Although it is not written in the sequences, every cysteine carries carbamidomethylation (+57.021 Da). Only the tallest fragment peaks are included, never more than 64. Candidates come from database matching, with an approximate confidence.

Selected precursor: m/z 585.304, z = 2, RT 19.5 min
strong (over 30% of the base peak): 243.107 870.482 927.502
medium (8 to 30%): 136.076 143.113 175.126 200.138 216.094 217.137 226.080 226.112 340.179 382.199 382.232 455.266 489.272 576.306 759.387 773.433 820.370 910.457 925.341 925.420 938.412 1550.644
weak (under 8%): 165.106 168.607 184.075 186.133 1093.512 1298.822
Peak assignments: 489.27 (y4), 773.43 (y7 +GNL), 870.48 (y8 +P), 927.50 (y9 +G), 243.11 (b2 +NQ), 910.46 (y9-NH3), 226.08 (b2-NH3), 576.31 (p-H2O^2)
Proposed peptides:
  NQGPGNLVNTR | 90%
Calculated monoisotopic mass: 1168.5949 Da; Matched intensity: 49%; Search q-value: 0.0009; Organism: Cicer arietinum; Stretches of unproven order: N1-Q2, G5-L7, V8-R11

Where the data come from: organism=Cicer arietinum. Protease used: trypsin. The instrument was TripleTOF 6600.